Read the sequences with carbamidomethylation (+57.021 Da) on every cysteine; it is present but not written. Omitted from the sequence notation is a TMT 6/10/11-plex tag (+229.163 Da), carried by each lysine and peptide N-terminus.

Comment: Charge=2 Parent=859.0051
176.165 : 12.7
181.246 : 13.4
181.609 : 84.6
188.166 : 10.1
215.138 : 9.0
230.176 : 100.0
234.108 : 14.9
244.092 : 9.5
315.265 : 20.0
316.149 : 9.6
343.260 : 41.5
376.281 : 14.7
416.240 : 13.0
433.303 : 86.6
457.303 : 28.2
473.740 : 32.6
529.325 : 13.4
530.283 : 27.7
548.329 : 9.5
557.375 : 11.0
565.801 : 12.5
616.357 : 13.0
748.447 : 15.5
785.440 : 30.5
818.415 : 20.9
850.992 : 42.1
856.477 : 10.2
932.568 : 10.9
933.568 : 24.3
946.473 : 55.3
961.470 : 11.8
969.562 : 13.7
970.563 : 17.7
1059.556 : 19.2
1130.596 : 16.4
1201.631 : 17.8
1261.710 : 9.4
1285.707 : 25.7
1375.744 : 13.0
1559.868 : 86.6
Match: LNVNDALSIDGK 0.99
Formula: C69[13C]8H131N17[15N]2O24
Mass error: +7.7 ppm
Intensity explained: 27%
Specificity: one end was not made by the enzyme
Order taken from the database: V3-D5, S8-I9
Fragment assignments:
376.281	y1 +K
433.303	y2 +G
548.329	y3 +D
748.447	y5 +SI
932.568	y7 +AL
343.260	b1 +L
457.303	b2 +N
785.440	b5 +VND
856.477	b6 +A
969.562	b7 +L
315.265	a1

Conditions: The biological material was derived from Escherichia coli. Conditions of this sample: strain: DH5-alpha; material: cell lysate digest; medium: LB broth. The digestion used trypsin. Recorded with HCD fragmentation (instrument: Orbitrap Fusion).